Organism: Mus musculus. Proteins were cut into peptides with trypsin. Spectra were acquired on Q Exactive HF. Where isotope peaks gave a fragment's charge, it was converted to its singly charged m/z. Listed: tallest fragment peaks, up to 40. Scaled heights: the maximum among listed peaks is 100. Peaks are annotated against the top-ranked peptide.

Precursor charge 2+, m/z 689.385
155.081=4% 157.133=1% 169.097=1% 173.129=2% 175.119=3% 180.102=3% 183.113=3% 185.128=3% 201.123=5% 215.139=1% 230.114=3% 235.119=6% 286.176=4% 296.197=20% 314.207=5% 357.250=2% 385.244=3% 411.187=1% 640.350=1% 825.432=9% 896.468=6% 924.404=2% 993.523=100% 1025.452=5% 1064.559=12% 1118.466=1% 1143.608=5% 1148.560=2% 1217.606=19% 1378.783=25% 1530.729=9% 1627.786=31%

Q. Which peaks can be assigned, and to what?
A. 175.119 y1 | 640.350 y5 | 825.432 y8 | 896.468 y9 | 993.523 y10 | 1064.559 y11 | 201.123 b2 | 314.207 b3 | 385.244 b4 | 183.113 b2-H2O | 296.197 b3-H2O | 173.129 a2 | 357.250 a4 | 157.133 int. LA-CO | 169.097 int. AP | 185.128 int. LA | 215.139 int. TL | 286.176 int. TLA

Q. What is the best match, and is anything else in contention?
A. VTLAPAGGALQHSR
P(correct): 99%

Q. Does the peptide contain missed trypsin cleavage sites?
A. Zero missed sites.

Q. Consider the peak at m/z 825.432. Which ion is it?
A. You are looking at y8 at m/z 825.432, which corresponds to the last 8 residues (GGALQHSR), charge 1+.

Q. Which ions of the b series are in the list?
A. b2, b3 and b4.